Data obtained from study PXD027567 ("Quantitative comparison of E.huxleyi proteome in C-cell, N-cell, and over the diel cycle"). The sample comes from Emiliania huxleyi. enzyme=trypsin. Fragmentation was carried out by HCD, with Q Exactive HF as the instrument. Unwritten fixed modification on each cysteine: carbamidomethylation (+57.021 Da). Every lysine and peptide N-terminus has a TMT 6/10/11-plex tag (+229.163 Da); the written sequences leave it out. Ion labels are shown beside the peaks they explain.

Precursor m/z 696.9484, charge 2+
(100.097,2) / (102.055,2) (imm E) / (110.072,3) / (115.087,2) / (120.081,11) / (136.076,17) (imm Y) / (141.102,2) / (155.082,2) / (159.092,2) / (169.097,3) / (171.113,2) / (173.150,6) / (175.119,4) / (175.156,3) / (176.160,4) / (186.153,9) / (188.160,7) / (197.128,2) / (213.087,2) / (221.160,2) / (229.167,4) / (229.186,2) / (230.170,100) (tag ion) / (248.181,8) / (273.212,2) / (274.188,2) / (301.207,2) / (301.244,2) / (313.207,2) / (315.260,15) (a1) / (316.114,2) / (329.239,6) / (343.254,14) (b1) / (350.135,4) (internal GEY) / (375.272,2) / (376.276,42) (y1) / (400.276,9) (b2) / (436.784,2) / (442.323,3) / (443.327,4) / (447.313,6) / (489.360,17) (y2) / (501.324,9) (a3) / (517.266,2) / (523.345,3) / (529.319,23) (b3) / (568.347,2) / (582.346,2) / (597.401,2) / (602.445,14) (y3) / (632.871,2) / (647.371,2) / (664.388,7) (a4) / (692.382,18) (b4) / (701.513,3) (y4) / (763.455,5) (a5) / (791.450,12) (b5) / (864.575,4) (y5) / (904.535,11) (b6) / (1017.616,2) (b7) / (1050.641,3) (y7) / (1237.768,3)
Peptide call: LGEYVLLK, probability 0.99
Molecular formula: C61[13C]8H115N11[15N]2O16
Calculated monoisotopic mass: 1391.8794 Da
Precursor error: +2.1 ppm
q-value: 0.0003
Protein match: WW domain-containing protein (EMIHUDRAFT_449865, R1D1W7)
Position in protein: 641-648
Protein's organism: Emiliania huxleyi
Measured neutral mass: 1391.882 Da
Residues whose order the peaks leave open: none